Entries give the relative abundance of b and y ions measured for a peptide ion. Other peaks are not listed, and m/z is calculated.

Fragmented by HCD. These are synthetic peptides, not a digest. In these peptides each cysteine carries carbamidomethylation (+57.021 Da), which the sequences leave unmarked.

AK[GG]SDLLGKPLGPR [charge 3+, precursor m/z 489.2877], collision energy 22
<pre>
576.840 100 y11++
539.330 70 y5
742.409 22 b6
270.169 21 y5++
475.811 16 y9++
799.431 15 b7
314.182 14 b2
629.325 10 b5
724.446 9 y7
464.267 7 b8++
516.241 7 b4
533.324 7 y10++
362.727 6 y7++
329.193 4 y3
334.216 4 y6++
419.269 4 y8++
927.526 4 b8
442.277 3 y4
512.793 3 b9++
569.335 3 b10++
697.909 3 y12++
401.214 2 b3
</pre>

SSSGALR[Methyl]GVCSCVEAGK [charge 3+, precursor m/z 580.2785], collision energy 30
<pre>
782.882 100 y15++
739.366 45 y14++
175.071 17 b2
675.337 13 y12++
710.855 11 y13++
750.345 11 y7
826.398 11 y16++
910.376 9 y8
275.171 8 y3
204.134 6 y2
404.214 6 y4
663.313 6 y6
503.282 5 y5
618.795 5 y11++
147.113 4 y1
455.691 3 y8++
829.453 2 b9
1066.466 2 y10
</pre>

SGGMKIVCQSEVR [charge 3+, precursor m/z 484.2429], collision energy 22
<pre>
653.834 100 y11++
490.262 68 y4
673.370 53 b7
682.345 53 y12++
618.321 51 y5
145.061 28 b2
574.302 27 b6
389.679 25 y6++
778.351 23 y6
559.803 19 y9++
417.204 18 b8++
403.230 17 y3
833.401 15 b8
274.187 14 y2
625.323 14 y10++
481.233 10 b9++
202.082 7 b3
337.189 7 b7++
877.420 7 y7
439.213 6 y7++
461.218 6 b5
309.664 5 y5++
524.749 5 b10++
175.119 4 y1
333.123 4 b4
990.504 4 y8
245.635 3 y4++
961.459 2 b9
</pre>

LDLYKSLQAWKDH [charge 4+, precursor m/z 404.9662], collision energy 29
<pre>
638.328 100 y10++
156.077 67 y1
656.315 60 y5
556.796 54 y9++
501.925 53 y12+++
229.118 52 b2
585.278 49 y4
271.104 43 y2
399.199 43 y3
492.749 30 y8++
984.490 28 y8
463.582 25 y11+++
425.888 15 y10+++
328.661 13 y5++
784.374 13 y6
720.393 11 b6
293.143 8 y4++
449.233 8 y7++
342.202 7 b3
392.690 7 y6++
897.458 7 y7
371.533 4 y9+++
200.103 3 y3++
</pre>

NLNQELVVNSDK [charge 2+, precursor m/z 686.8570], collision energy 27
<pre>
1145.580 100 y10
228.134 67 b2
903.478 59 y8
562.283 58 y5
774.436 53 y7
661.352 48 y6
463.215 46 y4
1031.537 45 y9
573.293 23 y10++
342.177 15 b3
349.172 14 y3
599.278 14 b5
470.236 12 b4
712.362 10 b6
811.431 10 b7
629.836 9 y11++
262.140 6 y2
910.499 5 b8
516.272 4 y9++
147.113 3 y1
</pre>

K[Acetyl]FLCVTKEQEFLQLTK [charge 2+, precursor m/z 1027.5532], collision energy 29
<pre>
318.181 100 b2
1364.742 90 y11
868.966 79 y14++
431.265 67 b3
248.160 59 y2
1135.599 58 y9
361.245 53 y3
1263.694 39 y10
1623.841 37 y13
489.303 33 y4
847.435 33 b13++
653.329 31 b10++
726.863 31 b11++
602.387 28 y5
1048.550 28 b8
1305.651 26 b10
591.296 25 b4
690.364 25 b5
812.424 25 y13++
1565.803 23 b12
1006.557 20 y8
1463.810 13 y12
1736.925 13 y14
954.500 12 b15++
147.113 11 y1
749.456 11 y6
1693.862 11 b13
783.405 10 b12++
1176.608 10 b9
878.498 9 y7
942.500 9 y15++
791.412 8 b6
</pre>

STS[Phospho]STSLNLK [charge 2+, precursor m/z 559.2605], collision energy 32
<pre>
189.087 100 b2
929.434 100 y8
574.356 93 y5
147.113 82 y1
675.404 80 y6
762.436 73 y7
374.240 57 y3
260.197 38 y2
487.324 34 y4
356.085 8 b3
</pre>

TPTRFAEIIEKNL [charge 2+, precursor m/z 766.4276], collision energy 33
<pre>
1158.615 100 b10
916.489 89 b8
1029.573 79 b9
803.405 70 b7
700.880 41 b12++
374.240 38 y3
246.145 26 y2
1286.710 22 b11
458.748 18 b8++
503.282 18 y4
674.362 13 b6
402.206 12 b7++
199.108 10 b2
456.257 10 b4
643.859 10 b11++
300.155 8 b3
515.290 7 b9++
132.102 5 y1
</pre>

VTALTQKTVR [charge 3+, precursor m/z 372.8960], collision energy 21
<pre>
509.306 100 y9++
458.782 65 y8++
423.264 10 y7++
201.123 9 b2
366.722 8 y6++
732.436 7 y6
375.235 3 y3
503.330 3 y4
631.389 3 y5
845.520 2 y7
175.119 1 y1
</pre>

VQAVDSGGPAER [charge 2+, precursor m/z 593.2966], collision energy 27
<pre>
958.459 100 y10
228.134 68 b2
788.353 60 y8
299.171 50 b3
887.422 33 y9
673.326 25 y7
586.294 15 y6
398.240 10 b4
543.762 8 y11++
529.273 7 y5
472.251 5 y4
513.267 5 b5
175.119 4 y1
304.162 2 y2
479.733 1 y10++
600.299 1 b6
</pre>